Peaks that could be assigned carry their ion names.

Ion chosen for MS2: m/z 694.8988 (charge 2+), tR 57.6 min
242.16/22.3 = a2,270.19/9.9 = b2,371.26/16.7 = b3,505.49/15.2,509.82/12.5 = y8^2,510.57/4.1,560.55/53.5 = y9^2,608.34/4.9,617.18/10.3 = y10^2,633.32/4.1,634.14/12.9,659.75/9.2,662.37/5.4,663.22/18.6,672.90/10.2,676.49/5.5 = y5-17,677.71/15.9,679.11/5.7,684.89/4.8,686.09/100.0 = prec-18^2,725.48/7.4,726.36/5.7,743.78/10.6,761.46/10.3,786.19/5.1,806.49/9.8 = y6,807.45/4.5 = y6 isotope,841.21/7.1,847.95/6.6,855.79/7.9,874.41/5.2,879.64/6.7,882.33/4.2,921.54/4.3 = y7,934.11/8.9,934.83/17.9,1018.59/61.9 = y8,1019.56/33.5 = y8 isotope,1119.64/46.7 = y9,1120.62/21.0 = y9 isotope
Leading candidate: [Carbamidomethyl]-VLTPDLYNKLR
Conf.: fair
Not ruled out: -

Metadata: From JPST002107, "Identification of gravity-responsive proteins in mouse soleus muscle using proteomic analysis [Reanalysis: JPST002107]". The specimen is from Mus musculus. Sample details: strain: C57BL/6J; material: soleus muscle; treatment: hypergravity. Proteins were proteolysed with trypsin. These spectra were measured on LTQ Orbitrap Elite. The fragment scans are low resolution (about ±0.5 m/z).